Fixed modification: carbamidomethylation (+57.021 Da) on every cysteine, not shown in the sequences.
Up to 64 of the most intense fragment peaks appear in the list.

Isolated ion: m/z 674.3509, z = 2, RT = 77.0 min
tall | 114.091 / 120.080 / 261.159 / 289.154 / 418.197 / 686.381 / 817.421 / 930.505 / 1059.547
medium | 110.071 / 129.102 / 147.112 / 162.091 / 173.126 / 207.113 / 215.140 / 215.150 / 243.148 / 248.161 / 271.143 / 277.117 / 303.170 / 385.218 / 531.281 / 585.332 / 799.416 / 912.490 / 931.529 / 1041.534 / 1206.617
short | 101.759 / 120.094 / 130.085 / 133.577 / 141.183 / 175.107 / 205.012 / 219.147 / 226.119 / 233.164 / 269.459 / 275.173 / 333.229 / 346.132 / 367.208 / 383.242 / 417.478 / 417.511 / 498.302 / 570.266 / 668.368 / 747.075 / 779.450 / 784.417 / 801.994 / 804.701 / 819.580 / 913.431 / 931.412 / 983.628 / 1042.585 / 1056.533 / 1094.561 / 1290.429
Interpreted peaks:
261.159,a2
1059.547,y9
418.197,b3
817.421,y7
114.091,a1
120.080,F immonium
289.154,b2
930.505,y8
686.381,y6
1206.617,y10
385.218,y3
1041.534,y9-H2O
147.112,y1
271.143,b2-H2O
531.281,b4
585.332,y5
129.102,y1-H2O
277.117,int. FE
799.416,y7-H2O
912.490,y8-H2O
110.071,H immonium
248.161,y2
498.302,y4
130.085,y1-NH3
668.368,y6-H2O
367.208,y3-H2O
Interpretation: [Acetyl]-VFELMTSLHTK (almost certain)
Formula: C61H98N14O18S
Precursor mass error: -2.4 ppm
Share of listed intensity explained: 80%
Bond coverage: 10 of 10
Source protein: Proteasome activator complex subunit 1 (PSME1, Q06323)
Location: 156-166
Precursor neutral mass: 1346.687 Da
Residues the ladder does not order: none

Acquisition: Material from Homo sapiens was analysed. Digestion: trypsin. The method of fragmentation was HCD.